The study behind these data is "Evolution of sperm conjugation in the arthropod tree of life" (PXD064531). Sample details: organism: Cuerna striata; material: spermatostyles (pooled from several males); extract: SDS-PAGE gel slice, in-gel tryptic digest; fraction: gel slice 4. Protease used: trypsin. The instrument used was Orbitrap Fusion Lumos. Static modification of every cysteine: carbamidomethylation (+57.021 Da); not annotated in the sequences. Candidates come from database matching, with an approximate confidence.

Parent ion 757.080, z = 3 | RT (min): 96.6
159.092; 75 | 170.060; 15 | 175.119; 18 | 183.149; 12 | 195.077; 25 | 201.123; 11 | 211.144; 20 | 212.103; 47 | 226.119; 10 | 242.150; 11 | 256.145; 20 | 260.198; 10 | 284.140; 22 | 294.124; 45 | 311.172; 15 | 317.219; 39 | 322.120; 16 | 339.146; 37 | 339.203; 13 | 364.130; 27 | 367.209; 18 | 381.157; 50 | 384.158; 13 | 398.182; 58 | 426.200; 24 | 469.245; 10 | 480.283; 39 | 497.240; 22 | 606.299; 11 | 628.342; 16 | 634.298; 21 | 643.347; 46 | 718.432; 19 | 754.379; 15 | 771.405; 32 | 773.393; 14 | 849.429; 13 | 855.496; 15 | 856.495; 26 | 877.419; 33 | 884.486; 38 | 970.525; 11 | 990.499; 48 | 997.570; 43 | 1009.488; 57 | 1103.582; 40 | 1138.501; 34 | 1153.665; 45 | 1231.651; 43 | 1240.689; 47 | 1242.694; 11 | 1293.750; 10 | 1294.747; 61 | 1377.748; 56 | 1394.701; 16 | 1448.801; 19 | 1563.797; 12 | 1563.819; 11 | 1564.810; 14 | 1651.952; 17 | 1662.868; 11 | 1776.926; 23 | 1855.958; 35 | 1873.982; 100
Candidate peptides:
1. YNNNIPLFPLLDHPIHPVR (prob. 90%)
Modifications: none
Chemical formula: C107H161N29O26
Share of listed intensity explained: 4%
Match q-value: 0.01
Measured neutral mass: 2268.218 Da
Order not fixed by the main ion series: Y1-F8, P9-L11, P14-V18
Explained peaks: 175.119: y1, 718.432: y6, 855.496: y7, 970.525: y8, 1293.750: y11
Apparently also in the isolation window: NPWPNVDAHSGVLLQYYGLK [z=3] - 212.103: b2, 260.198: y2, 317.219: y3, 398.182: b3, 480.283: y4, 643.347: y5, 771.405: y6, 884.486: y7, 997.570: y8, 1153.665: y10, 1240.689: y11, 1377.748: y12, 1448.801: y13, 1563.819: y14, 1776.926: y16, 1873.982: y17